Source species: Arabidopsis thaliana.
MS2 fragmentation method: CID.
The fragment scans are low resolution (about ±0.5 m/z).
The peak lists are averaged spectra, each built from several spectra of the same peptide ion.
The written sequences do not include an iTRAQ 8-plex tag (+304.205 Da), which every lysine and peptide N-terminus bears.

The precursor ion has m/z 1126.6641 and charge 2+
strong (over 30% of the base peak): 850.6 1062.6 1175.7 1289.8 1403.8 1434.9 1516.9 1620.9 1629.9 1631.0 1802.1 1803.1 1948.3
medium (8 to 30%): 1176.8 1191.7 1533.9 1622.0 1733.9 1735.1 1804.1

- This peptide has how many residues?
  15 amino acid residues.

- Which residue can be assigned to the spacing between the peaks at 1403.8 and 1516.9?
  gap=113.1; residue=leucine or isoleucine (L/I); residue mass=113.1

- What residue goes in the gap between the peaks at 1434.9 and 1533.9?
  Gap of 99.0 observed, consistent with residue mass 99.1 for valine (V).

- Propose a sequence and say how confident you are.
  TILSVEDIIDLIGDK
Assignment confidence: firm, 99%
Not ruled out: none close

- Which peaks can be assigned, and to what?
  1403.8	b10
1062.6	b7
1802.1	b14
1629.9	b12
1175.7	b8
1803.1	b14 13C
1631.0	b12 13C
1516.9	b11
1434.9	y10
1620.9	y12
1622.0	y12 13C
1733.9	y13
1176.8	b8 13C
1735.1	y13 13C
1533.9	y11